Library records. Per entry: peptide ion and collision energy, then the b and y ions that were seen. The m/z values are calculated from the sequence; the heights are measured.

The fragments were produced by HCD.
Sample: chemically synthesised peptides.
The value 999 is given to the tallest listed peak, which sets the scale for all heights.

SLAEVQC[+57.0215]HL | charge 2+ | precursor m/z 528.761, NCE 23
201.123	470	b2
269.161	30	y2
272.160	180	b3
328.663	20	y5^2
393.184	10	y6^2
401.203	120	b4
428.703	230	y7^2
429.191	150	y3
463.213	30	b8^2
485.245	60	y8^2
500.271	60	b5
557.250	190	y4
628.330	10	b6
656.318	320	y5
785.361	330	y6
856.398	999	y7
925.420	20	b8

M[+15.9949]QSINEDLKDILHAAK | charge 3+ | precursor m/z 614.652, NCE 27
147.113	130	y1
218.150	80	y2
276.101	350	b2
289.187	90	y3
363.133	70	b3
384.224	20	y7^2
426.246	70	y4
448.272	90	y8^2
476.217	20	b4
504.814	380	y9^2
539.330	70	y5
562.327	80	y10^2
590.260	20	b5
595.772	40	b10^2
626.848	40	y11^2
652.414	50	y6
683.870	240	y12^2
719.303	10	b6
740.412	240	y13^2
767.441	200	y7
777.385	10	b13^2
783.928	999	y14^2
812.904	20	b14^2
834.330	60	b7
847.957	80	y15^2
1008.620	10	y9

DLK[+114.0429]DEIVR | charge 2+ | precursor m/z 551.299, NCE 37
175.119	240	y1
229.118	50	b2
274.187	140	y2
358.167	60	b5^2
387.271	140	y3
437.243	70	y6^2
471.256	120	b3
493.785	30	y7^2
516.314	360	y4
631.341	999	y5
873.479	509	y6

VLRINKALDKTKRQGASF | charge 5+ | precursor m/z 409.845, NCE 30
166.086	999	y1
213.160	60	b2
253.118	140	y2
298.698	20	b5^2
362.745	50	b6^2
369.261	120	b3
398.264	290	b7^2
482.345	50	b4
511.791	90	y9^2
569.304	80	y10^2
574.688	60	b15^3
576.367	70	b10^2
596.388	220	b5
598.367	270	b16^3
625.846	100	y11^2
661.365	70	y12^2
665.337	30	y6
724.483	100	b6
795.520	30	b7

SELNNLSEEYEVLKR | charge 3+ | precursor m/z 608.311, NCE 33
175.119	330	y1
217.082	999	b2
258.187	10	y4^2
303.214	150	y2
330.166	70	b3
404.240	70	y6^2
416.298	240	y3
444.209	40	b4
468.761	70	y7^2
515.366	250	y4
533.282	90	y8^2
558.252	30	b5
576.798	440	y9^2
633.340	210	y10^2
644.409	270	y5
671.336	30	b6
690.362	210	y11^2
747.383	280	y12^2
803.925	200	y13^2
807.472	400	y6
936.515	320	y7
1065.557	240	y8
1152.589	649	y9
1265.674	120	y10
1379.717	40	y11

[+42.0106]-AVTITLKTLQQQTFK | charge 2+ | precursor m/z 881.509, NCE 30
147.113	250	y1
213.123	350	b2
294.181	330	y2
314.171	859	b3
395.229	330	y3
427.255	370	b4
523.287	150	y4
528.303	569	b5
561.319	100	y9^2
617.861	150	y10^2
641.387	80	b6
651.346	250	y5
668.385	270	y11^2
724.927	290	y12^2
734.922	120	b13^2
775.451	380	y13^2
779.405	320	y6
824.985	180	y14^2
870.529	140	b8
892.489	260	y7
983.614	100	b9
993.536	999	y8
1121.631	899	y9
1234.715	330	y10
1335.763	839	y11
1367.789	70	b12
1448.847	120	y12
1549.895	70	y13